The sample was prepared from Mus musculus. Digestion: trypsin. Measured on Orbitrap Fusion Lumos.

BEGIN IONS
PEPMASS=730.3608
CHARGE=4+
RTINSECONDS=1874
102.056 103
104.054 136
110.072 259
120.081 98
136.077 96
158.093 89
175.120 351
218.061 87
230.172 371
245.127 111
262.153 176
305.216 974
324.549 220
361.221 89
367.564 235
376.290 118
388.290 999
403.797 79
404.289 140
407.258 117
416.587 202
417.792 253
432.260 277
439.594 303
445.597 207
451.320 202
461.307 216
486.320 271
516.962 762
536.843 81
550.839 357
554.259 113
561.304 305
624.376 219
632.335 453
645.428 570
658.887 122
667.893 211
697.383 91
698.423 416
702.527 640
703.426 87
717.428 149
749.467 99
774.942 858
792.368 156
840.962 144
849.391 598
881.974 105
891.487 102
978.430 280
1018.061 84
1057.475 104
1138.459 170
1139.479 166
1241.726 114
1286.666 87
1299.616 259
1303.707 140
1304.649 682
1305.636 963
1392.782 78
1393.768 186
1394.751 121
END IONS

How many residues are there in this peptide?
20 residues.

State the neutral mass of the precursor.
That works out to 2917.414 Da: (m/z − 1.00728) × 4.

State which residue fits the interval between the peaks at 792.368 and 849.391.
Gap 57.023: glycine (G), residue mass 57.021.

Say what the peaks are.
* 175.120 = y(1)
* 262.153 = y(2)
* 361.221 = y(3)
* 432.260 = y(4)
* 561.304 = y(5)
* 632.335 = y(6)
* 792.368 = y(7)
* 849.391 = y(8)
* 978.430 = y(9)
* 1138.459 = y(10)
* 417.792 = b(2)²⁺
* 486.320 = b(3)²⁺
* 324.549 = b(3)³⁺
* 550.839 = b(4)²⁺
* 367.564 = b(4)³⁺
* 624.376 = b(5)²⁺
* 416.587 = b(5)³⁺
* 667.893 = b(6)²⁺
* 445.597 = b(6)³⁺
* 717.428 = b(7)²⁺
* 774.942 = b(8)²⁺
* 516.962 = b(8)³⁺
* 158.093 = y(1)-NH3
* 245.127 = y(2)-NH3
* 658.887 = b(6)-H2O²⁺
* 881.974 = b(10)-H2O²⁺
* 218.061 = internal GC[Carbamidomethyl]
* 102.056 = immonium E
* 104.054 = immonium M
* 110.072 = immonium H
* 120.081 = immonium F
* 305.216 = intact tag

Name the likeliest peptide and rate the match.
[TMTpro]-PK[TMTpro]HEFSVDMTC[Carbamidomethyl]EGC[Carbamidomethyl]AEAVSR
Confidence: 99%

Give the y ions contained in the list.
y1, y2, y3, y4, y5, y6, y7, y8, y9 and y10.

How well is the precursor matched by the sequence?
Computed m/z 730.3577, giving +4.2 ppm error.